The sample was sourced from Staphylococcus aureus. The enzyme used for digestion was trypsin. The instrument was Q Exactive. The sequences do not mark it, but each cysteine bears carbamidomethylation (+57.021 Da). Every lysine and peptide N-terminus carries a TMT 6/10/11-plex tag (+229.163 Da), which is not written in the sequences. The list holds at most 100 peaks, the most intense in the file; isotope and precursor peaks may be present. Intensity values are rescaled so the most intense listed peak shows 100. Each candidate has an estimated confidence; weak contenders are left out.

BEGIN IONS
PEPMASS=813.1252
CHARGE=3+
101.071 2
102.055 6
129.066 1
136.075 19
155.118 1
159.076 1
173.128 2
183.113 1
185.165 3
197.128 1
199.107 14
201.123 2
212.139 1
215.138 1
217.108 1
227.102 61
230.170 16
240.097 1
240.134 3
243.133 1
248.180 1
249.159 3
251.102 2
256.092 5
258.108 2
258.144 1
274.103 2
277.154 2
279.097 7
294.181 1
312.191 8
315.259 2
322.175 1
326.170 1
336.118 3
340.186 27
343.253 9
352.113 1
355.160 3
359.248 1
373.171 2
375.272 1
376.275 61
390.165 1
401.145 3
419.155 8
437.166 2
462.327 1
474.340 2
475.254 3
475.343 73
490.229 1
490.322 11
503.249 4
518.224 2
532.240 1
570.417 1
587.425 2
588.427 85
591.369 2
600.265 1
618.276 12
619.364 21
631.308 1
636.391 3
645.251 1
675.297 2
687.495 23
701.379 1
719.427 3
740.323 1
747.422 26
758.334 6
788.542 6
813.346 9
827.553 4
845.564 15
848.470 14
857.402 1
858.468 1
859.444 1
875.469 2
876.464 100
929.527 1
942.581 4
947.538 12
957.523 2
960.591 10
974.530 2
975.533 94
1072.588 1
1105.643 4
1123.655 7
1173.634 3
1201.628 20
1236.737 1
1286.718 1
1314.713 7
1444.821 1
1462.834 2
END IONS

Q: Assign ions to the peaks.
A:
376.28	y1
475.34	y2
588.43	y3
687.50	y4
788.54	y5
845.56	y6
960.59	y7
1123.66	y8
1236.74	y9
1462.83	y11
974.53	y15(2+)
343.25	b1
490.32	b2
619.36	b3
747.42	b4
876.46	b5
975.53	b6
1072.59	b7
1201.63	b8
1314.71	b9
359.25	y1-NH3
570.42	y3-H2O
827.55	y6-H2O
942.58	y7-H2O
1105.64	y8-H2O
1444.82	y11-H2O
859.44	b5-NH3
957.52	b6-H2O
315.26	a1
462.33	a2
591.37	a3
719.43	a4
848.47	a5
947.54	a6
1173.63	a8
1286.72	a9
159.08	GT internal
173.13	TV-CO internal
183.11	TV-H2O internal
197.13	VP internal
199.11	PE-CO internal
201.12	TV internal
215.14	EI-CO internal
227.10	PE internal
240.10	EQ-H2O internal
240.13	GTV-H2O internal
243.13	EI internal
249.16	IY-CO internal
251.10	YD-CO internal
256.09	DGT-H2O internal
258.11	EQ internal
258.14	GTV internal
274.10	DGT internal
277.15	IY internal
279.10	YD internal
322.18	PEI-H2O internal
326.17	EVP internal
336.12	YDG internal
340.19	PEI internal
373.17	DGTV internal
437.17	YDGT internal
503.25	PEIY internal
618.28	PEIYD internal
675.30	PEIYDG internal
101.07	immonium Q
102.06	immonium E
136.08	immonium Y
230.17	tag ion

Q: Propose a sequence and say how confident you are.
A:
#1 LFEQEVPEIYDGTVIVK, probability 99%

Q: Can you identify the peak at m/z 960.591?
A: That peak, m/z 960.591, is y7: the last 7 residues (DGTVIVK), charge 1+.

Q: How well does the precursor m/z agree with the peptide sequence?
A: Expected m/z 813.1259; deviation -0.8 ppm.

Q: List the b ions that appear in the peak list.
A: b1, b2, b3, b4, b5, b6, b7, b8 and b9.

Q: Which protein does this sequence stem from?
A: Transcription termination/antitermination protein NusA (nusA, A0A6G4QKM0), residues 208 to 224 (not unique: other genes encoding it, 1).